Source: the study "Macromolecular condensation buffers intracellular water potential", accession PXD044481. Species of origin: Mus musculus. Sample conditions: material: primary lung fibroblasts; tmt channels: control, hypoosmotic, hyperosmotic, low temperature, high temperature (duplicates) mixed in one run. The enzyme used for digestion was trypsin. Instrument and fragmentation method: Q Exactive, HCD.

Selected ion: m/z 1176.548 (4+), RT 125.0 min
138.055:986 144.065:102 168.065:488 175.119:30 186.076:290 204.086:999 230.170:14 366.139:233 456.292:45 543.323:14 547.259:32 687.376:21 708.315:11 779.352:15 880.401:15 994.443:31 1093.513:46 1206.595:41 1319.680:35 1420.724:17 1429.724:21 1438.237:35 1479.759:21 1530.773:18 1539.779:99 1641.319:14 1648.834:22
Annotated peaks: [(175.119, "y1 +R"), (456.292, "y4 +PAI"), (543.323, "y5 +S"), (687.376, "y7 +GS"), (708.315, "b5"), (779.352, "b6 +A"), (880.401, "b7 +T"), (994.443, "b8 +N"), (1093.513, "b9 +V"), (1206.595, "b10 +L"), (1319.680, "b11 +L"), (1420.724, "b12 +T"), (1648.834, "b14 +LD"), (1539.779, "y15-NH3"), (138.055, "ox HexNAc fragment"), (144.065, "ox HexNAc fragment"), (168.065, "ox HexNAc-2H2O"), (186.076, "ox HexNAc-H2O"), (204.086, "ox HexNAc"), (366.139, "ox HexHexNAc"), (1438.237, "Y0++"), (1641.319, "Y2++"), (230.170, "intact tag")]
Rank 1: [TMT6plex]-GC[Carbamidomethyl]SSSATNVLLTLDNNVVN[Glycan:HexNAc5Hex5]GSSPAIR at M+2
Conf.: probable
Mods: a TMT 6/10/11-plex tag on the N-terminus, carbamidomethylation on C2 and an N-glycan of composition HexNAc5Hex5 on N19 | Formula: C186[13C]4H319N40[15N]O93S | Calculated mass: 4700.1318 Da | Intensity explained: 98% | Bonds covered: 13 of 25 | Protein: Thrombospondin-1 (Thbs1, Q8CGB2) | Location: 231-256 | Species: Mus musculus | Measured neutral mass: 4702.163 Da (M+2 peak) | Residues whose order the peaks leave open: G1-S5, L13-D14, N15-N19, G20-S21, P23-I25